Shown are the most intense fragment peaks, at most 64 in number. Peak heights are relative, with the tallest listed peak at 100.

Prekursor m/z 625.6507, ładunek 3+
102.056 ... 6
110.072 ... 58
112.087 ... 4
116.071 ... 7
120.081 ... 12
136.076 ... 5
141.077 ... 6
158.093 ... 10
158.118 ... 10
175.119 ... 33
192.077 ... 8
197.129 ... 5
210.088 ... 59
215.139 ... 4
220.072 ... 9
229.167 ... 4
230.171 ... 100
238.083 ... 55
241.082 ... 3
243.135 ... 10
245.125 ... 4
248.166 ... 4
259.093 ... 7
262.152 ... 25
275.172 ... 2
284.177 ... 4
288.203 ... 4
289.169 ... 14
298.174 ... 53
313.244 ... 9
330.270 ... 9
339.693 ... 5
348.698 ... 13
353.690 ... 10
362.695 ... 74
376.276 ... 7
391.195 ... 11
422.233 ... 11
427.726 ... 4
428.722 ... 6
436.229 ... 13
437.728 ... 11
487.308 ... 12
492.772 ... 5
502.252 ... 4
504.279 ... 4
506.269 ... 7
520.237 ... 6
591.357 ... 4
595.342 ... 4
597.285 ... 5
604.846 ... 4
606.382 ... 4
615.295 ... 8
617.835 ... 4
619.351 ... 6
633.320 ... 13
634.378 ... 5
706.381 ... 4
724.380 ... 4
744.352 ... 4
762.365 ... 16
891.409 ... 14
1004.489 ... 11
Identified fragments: [(175.119, "y1"), (262.152, "y2"), (391.195, "y3"), (520.237, "y4"), (633.320, "y5"), (762.365, "y6"), (891.409, "y7"), (1004.489, "y8"), (595.342, "b2"), (298.174, "b2++"), (724.380, "b3"), (362.695, "b3++"), (436.229, "b4++"), (492.772, "b5++"), (158.093, "y1-NH3"), (245.125, "y2-NH3"), (744.352, "y6-H2O"), (289.169, "b2-H2O++"), (353.690, "b3-H2O++"), (215.139, "internal LE-CO"), (241.082, "internal EE-H2O"), (243.135, "internal LE"), (259.093, "internal EE"), (102.056, "Imm-E"), (110.072, "Imm-H"), (112.087, "Imm-R-NH3"), (120.081, "Imm-F"), (230.171, "cleaved tag")]
Proposed peptide: [TMT6plex]-HK[Succinyl]EFLEELEESR, probability 0.85
Modifications: a TMT 6/10/11-plex tag on the N-terminus and succinylation on K2; Formula: C79[13C]4H128N19[15N]O29; Theoretical neutral mass: 1873.9261 Da; Mass error: +2.2 ppm; Cleavages seen: 10 of 11; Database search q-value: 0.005; From protein: Spectrin beta chain, erythrocytic (Sptb, P15508); Residues: 777-788; Residues the ladder does not order: H1-K2

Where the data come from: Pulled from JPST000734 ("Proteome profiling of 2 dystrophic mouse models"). Organism of origin: Mus musculus. Sample details: strain: C57BL/6 background; material: tibialis anterior muscle; health: mixed: healthy and Duchenne muscular dystrophy models; time: 80 weeks of age; multiplexed genotypes: wild type, mdx, mdx52 (3 mice each); fraction: IEF fraction 30. Peptides were produced with trypsin as the protease. Spectra were acquired by HCD fragmentation; the instrument was Q Exactive.